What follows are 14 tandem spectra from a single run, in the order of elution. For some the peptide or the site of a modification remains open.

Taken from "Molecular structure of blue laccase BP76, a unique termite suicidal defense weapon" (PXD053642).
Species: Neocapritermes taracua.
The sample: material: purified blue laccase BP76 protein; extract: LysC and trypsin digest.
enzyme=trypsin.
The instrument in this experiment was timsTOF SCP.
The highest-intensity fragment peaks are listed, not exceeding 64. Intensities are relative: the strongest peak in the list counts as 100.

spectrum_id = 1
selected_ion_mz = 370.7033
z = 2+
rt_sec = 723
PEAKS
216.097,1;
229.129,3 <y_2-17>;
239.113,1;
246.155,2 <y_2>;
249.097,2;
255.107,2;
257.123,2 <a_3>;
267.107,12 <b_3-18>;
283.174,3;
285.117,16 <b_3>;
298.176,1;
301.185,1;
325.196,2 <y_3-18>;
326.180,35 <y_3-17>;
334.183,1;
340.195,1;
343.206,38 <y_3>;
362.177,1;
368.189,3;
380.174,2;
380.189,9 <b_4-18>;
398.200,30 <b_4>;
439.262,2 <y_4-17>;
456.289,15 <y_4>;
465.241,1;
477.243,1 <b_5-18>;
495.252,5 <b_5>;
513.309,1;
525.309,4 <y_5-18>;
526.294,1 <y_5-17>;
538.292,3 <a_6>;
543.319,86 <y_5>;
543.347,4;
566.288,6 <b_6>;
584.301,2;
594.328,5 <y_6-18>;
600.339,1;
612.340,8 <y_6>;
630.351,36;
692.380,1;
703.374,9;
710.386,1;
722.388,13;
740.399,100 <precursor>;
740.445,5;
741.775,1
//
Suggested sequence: QS(-18.01)SLPAR
Confidence: 0.75
Close rivals: another sequence or form [0.25]

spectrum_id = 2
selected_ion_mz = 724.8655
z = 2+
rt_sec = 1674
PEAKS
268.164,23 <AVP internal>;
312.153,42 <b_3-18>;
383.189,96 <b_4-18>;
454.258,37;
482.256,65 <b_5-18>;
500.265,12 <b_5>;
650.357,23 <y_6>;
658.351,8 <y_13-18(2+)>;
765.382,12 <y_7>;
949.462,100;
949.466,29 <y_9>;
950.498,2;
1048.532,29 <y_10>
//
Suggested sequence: DTIAVPSN(+0.98)GYAAIR
Confidence: 0.90
PTMs: deamidation on N8 | Mass error: -9.8 ppm | Cleavages seen: 4 of 13 | From protein: Laccase BP76 (A0A0S3AND7)

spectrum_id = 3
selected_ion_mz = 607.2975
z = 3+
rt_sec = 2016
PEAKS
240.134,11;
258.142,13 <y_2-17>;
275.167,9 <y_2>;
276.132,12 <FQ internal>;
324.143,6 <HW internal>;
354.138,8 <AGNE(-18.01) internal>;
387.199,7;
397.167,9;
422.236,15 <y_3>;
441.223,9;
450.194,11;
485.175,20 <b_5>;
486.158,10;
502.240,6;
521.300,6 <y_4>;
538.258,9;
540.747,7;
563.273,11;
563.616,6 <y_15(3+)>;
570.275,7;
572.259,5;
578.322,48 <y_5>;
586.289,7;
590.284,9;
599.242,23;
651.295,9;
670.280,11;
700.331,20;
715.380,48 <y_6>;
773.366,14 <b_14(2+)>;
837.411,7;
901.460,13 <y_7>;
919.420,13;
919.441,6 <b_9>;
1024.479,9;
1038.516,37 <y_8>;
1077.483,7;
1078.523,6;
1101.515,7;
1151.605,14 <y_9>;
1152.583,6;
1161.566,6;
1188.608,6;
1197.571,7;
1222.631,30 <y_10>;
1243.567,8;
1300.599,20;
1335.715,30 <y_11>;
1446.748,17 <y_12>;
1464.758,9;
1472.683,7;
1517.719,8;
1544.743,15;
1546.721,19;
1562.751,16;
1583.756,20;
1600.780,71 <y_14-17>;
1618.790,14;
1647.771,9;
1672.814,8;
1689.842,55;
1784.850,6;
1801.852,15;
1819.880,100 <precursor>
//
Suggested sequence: MAGNE(-18.01)LAIHWHGVFQK
Confidence: 0.75
Close rivals: another sequence or form [0.25]

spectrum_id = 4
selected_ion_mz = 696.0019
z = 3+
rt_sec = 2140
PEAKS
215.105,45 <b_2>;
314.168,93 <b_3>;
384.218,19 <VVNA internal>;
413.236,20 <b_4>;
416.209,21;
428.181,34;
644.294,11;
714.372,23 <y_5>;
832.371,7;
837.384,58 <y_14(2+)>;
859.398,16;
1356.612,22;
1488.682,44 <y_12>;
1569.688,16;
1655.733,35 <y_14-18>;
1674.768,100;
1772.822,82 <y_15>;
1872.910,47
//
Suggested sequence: DVVVNANQNPGTYWIHMK
Confidence: 0.90
PTMs: none | Mass error: -12.6 ppm | Cleavages seen: 5 of 17 | From protein: Laccase BP76 (A0A0S3AND7) | Cleavage: one end was not made by the enzyme

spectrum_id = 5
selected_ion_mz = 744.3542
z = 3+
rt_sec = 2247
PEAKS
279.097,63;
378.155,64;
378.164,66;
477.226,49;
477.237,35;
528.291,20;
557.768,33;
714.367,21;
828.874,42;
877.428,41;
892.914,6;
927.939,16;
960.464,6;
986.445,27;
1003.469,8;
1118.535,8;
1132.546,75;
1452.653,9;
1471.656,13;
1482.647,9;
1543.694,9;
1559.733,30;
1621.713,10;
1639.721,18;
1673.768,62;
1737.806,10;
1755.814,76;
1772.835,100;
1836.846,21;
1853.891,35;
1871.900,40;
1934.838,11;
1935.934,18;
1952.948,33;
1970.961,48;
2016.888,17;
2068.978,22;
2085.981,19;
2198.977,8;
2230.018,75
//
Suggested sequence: none found

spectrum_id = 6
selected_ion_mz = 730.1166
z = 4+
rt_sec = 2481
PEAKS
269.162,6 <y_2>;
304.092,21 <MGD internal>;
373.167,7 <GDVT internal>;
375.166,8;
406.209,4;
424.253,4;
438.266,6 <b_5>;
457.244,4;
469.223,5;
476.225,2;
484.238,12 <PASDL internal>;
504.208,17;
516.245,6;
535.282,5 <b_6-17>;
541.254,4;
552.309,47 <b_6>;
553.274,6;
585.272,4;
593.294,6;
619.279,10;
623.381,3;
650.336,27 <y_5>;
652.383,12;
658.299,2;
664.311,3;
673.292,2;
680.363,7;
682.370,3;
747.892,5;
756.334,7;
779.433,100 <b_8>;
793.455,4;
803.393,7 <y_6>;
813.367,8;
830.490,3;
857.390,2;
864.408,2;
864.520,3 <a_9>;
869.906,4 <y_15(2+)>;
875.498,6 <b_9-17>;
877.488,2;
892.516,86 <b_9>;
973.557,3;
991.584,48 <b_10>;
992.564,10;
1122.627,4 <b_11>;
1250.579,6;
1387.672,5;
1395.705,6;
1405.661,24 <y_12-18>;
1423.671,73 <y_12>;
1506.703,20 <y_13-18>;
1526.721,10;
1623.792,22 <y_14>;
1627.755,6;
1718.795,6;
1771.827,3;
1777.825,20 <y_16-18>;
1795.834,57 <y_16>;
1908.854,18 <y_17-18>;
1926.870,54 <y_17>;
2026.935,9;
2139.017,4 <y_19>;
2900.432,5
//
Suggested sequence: VPLGANVQIVMGDVTPASDLHH(+15.99)PFHLH
Confidence: 0.80
Close rivals: another sequence or form [0.20]

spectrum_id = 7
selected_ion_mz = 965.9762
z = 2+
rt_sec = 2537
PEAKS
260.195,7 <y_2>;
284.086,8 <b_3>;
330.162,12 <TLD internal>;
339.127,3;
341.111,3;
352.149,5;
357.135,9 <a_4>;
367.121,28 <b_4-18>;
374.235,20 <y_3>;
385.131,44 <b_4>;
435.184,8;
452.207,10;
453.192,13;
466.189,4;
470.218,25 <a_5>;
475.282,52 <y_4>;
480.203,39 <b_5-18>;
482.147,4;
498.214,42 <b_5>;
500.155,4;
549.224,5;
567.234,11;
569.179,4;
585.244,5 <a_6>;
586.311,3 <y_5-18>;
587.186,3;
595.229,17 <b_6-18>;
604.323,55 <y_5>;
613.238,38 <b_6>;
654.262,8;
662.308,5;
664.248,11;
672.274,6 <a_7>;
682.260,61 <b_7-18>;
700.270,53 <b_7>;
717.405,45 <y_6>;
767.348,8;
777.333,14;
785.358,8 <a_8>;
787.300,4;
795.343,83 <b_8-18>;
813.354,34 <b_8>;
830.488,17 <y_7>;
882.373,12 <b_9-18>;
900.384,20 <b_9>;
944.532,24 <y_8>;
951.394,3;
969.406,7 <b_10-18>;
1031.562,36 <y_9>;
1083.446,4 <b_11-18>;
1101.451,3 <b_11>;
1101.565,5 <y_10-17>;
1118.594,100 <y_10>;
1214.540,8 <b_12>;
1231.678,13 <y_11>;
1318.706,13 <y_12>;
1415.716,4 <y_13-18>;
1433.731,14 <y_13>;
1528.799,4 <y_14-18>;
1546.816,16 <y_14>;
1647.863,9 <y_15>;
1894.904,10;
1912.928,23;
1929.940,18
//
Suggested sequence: N(-17.03)GETLDSISSNLLETNLK
Confidence: 0.70
Close rivals: another sequence or form [0.30]

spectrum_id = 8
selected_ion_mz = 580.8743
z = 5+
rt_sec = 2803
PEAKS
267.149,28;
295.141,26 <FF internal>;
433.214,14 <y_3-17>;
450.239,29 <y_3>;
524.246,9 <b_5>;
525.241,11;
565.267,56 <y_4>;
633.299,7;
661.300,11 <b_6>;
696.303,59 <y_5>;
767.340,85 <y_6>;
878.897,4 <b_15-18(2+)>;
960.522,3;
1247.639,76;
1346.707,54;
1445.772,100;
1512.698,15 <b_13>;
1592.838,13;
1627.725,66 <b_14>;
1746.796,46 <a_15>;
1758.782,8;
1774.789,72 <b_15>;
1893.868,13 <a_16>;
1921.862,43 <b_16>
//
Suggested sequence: ASDLHHPFHLHGYDFFVIAMDQFR
Confidence: 0.90
PTMs: none | Mass error: -10.4 ppm | Cleavages seen: 10 of 23 | From protein: Laccase BP76 (A0A0S3AND7) | Cleavage: one end was not made by the enzyme

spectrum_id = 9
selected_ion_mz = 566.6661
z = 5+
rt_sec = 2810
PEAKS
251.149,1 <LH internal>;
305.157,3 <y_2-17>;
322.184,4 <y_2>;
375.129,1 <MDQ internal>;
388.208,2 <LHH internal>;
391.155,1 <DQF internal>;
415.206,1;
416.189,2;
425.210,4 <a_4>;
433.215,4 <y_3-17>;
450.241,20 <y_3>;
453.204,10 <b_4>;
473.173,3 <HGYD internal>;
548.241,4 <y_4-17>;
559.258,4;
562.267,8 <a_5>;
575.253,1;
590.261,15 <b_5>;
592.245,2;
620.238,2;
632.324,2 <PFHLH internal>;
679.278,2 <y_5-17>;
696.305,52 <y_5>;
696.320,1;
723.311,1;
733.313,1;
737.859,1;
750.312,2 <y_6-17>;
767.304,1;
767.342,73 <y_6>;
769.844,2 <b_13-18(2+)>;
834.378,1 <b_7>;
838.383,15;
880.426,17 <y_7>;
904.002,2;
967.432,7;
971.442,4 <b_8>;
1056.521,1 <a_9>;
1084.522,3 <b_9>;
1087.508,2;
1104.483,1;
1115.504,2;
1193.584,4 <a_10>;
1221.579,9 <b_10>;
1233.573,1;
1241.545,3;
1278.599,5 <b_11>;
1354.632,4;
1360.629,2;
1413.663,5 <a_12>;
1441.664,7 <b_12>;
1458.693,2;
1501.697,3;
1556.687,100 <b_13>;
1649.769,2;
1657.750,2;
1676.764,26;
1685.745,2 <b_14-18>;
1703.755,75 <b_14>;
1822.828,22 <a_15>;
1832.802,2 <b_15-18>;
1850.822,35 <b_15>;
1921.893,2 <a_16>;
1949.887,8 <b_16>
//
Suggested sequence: SDLHHPFHLHGYDFFVIAMDQFR
Confidence: 0.99
PTMs: none | Mass error: -12.0 ppm | Cleavages seen: 16 of 22 | From protein: Laccase BP76 (A0A0S3AND7) | Cleavage: one end was not made by the enzyme

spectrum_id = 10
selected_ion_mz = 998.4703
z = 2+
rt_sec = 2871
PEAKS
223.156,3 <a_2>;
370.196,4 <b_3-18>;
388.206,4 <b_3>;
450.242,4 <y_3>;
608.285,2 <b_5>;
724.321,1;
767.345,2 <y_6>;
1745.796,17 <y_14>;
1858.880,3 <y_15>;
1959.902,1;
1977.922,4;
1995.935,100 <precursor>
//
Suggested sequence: HLHGYDFFVIAMDQFR
Confidence: 0.90
PTMs: none | Mass error: -10.1 ppm | Cleavages seen: 6 of 15 | From protein: Laccase BP76 (A0A0S3AND7) | Cleavage: one end was not made by the enzyme

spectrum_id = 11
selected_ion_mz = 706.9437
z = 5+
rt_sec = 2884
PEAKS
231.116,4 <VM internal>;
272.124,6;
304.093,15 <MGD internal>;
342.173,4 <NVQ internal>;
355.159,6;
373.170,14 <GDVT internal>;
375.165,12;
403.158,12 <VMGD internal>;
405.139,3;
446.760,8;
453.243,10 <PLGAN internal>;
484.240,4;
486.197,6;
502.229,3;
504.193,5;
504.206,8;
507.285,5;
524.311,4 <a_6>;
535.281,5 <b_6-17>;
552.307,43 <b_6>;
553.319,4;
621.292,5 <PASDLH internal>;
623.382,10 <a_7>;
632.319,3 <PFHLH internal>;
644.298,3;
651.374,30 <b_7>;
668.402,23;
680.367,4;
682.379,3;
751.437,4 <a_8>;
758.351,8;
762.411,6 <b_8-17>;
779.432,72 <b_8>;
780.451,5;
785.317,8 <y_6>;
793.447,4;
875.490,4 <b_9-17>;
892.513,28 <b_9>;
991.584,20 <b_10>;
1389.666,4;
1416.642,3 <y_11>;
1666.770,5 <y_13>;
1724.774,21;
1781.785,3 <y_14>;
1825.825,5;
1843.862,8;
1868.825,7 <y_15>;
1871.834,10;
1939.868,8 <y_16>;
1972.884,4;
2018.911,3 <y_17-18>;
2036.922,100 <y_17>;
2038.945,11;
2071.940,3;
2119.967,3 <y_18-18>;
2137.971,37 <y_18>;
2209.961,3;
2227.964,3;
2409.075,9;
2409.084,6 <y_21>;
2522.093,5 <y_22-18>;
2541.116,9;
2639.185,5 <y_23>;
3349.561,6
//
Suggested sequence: VPLGANVQIVMGDVTPASDLHHPFHLHGYDFF
Confidence: 0.90
PTMs: none | Mass error: -11.9 ppm | Cleavages seen: 14 of 31 | From protein: Laccase BP76 (A0A0S3AND7) | Cleavage: one end was not made by the enzyme

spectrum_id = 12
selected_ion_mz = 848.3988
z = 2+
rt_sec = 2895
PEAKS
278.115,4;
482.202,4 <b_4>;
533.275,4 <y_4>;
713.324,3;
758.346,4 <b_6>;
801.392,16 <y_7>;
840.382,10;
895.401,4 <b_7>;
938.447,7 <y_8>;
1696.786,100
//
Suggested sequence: GFYNYLHGPNPFNR
Confidence: 0.90
PTMs: none | Mass error: -7.3 ppm | Cleavages seen: 4 of 13 | From protein: Laccase BP76 (A0A0S3AND7) | Cleavage: one end was not made by the enzyme

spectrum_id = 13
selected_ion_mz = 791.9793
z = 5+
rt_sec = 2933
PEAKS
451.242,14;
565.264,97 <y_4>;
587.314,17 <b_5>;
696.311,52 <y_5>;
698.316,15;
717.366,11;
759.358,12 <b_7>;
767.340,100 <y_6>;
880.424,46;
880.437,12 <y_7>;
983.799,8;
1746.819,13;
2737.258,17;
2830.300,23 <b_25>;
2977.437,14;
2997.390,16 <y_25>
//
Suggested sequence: VQIVM(+15.99)GDVTPASDLHHPFHLHGYDFFVIAMDQFR
Confidence: 0.90
PTMs: oxidation on M5 | Mass error: -9.4 ppm | Cleavages seen: 8 of 33 | From protein: Laccase BP76 (A0A0S3AND7) | Cleavage: one end was not made by the enzyme

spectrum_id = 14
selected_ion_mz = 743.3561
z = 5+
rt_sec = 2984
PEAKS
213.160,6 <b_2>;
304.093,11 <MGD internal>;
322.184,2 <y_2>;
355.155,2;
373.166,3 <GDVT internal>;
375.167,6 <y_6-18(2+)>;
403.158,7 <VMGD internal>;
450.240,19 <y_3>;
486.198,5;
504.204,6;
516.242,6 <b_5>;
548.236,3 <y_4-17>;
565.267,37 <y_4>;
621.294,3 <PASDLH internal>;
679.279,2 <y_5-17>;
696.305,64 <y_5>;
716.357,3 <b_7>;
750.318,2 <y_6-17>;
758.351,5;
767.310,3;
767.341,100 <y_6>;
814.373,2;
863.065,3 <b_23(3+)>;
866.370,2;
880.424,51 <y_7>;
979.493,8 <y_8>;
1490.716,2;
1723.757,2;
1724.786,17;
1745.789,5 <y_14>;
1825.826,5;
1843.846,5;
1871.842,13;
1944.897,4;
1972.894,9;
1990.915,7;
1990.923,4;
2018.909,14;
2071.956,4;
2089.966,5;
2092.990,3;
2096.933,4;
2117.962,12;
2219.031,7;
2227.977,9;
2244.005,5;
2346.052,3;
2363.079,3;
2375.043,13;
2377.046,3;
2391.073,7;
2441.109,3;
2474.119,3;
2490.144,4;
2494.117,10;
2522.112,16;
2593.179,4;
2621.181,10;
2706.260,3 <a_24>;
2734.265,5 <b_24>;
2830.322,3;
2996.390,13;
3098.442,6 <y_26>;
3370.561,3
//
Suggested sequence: IVMGDVTPASDLHHPFHLHGYDFFVIAMDQFR
Confidence: 0.90
PTMs: none | Mass error: -8.4 ppm | Cleavages seen: 13 of 31 | From protein: Laccase BP76 (A0A0S3AND7) | Cleavage: one end was not made by the enzyme